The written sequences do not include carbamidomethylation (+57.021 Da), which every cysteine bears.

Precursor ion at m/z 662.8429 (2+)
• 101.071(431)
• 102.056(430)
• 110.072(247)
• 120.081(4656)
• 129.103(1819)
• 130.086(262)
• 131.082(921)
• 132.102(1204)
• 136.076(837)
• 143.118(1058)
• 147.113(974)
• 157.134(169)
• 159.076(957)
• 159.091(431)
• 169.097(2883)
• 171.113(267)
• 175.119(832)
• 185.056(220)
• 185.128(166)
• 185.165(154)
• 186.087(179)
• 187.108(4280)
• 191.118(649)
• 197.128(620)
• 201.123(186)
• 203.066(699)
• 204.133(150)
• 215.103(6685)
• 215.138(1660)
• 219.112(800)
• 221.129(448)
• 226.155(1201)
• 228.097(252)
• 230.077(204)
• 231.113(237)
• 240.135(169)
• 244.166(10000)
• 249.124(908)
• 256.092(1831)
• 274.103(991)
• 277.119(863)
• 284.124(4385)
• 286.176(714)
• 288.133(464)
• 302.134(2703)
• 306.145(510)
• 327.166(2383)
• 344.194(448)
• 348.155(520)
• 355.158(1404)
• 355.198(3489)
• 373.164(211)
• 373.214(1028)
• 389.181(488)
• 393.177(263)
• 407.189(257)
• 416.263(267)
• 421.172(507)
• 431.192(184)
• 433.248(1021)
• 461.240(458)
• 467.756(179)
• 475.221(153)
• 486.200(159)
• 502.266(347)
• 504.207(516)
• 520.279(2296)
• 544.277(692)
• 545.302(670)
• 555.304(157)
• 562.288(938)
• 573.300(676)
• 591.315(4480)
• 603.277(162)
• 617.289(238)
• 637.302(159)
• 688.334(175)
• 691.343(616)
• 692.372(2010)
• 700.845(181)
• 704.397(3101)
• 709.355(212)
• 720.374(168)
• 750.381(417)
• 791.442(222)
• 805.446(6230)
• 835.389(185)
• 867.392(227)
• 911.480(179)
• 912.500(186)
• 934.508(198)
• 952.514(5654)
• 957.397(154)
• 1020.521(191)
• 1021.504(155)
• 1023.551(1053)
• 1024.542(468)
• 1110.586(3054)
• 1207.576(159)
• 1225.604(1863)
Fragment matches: y1 +K = 147.113, y2 +P = 244.166, y4 +FE = 520.279, y5 +A = 591.315, y6 +L = 704.397, y7 +T = 805.446, y8 +F = 952.514, y9 +A = 1023.551, y10 +S = 1110.586, y11 +D = 1225.604, b2 +VD = 215.103, b3 +S = 302.134, y1-H2O = 129.103, y1-NH3 = 130.086, y2-H2O = 226.155, y3-H2O = 355.198, y4-H2O = 502.266, y5-H2O = 573.300, y8-H2O = 934.508, y8-H2O²⁺ = 467.756, b3-H2O = 284.124, b4-H2O = 355.158, b6-H2O = 603.277, a2 = 187.108, internal SA-CO = 131.082, internal LA-CO = 157.134, internal SA = 159.076, internal DS-H2O = 185.056, internal LA = 185.128, internal AF-CO = 191.118, internal TL-H2O = 197.128, internal DS = 203.066, internal TL = 215.138, internal AF = 219.112, internal FT-CO = 221.129, internal FT-H2O = 231.113, internal FT = 249.124, internal DSA-H2O = 256.092, internal DSA = 274.103, internal FE = 277.119, internal TLA = 286.176, internal SAF-H2O = 288.133, internal SAF = 306.145, internal AFE = 348.155, internal SAFT = 407.189, internal DSAF = 421.172, internal AFTL = 433.248, internal LAFE = 461.240, imm(E) = 102.056, imm(F) = 120.081
Potential peptides:
#1 VDSAFTLAFEPK [very high]
Theoretical neutral mass: 1323.6711 Da
Matched intensity: 78%
Cleavages seen: 10 of 11
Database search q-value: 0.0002
Source protein: Methionine aminopeptidase 2 (BJF96_g3841, A0A2J8ELI3)
Location: 225-236
Precursor neutral mass: 1323.671 Da
Order not shown by the fragments: F9-E10

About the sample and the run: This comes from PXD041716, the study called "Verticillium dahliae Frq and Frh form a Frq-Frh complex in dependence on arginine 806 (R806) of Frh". Sampled organism(s): Verticillium dahliae JR2. Sample conditions: strain: JR2; material: mycelium; medium: simulated xylem medium; time: 2 days; extract: GFP pull-down eluate. Digestion protease: trypsin. Spectra from Q Exactive HF. Charge deconvolution was applied to those fragments whose charge was readable.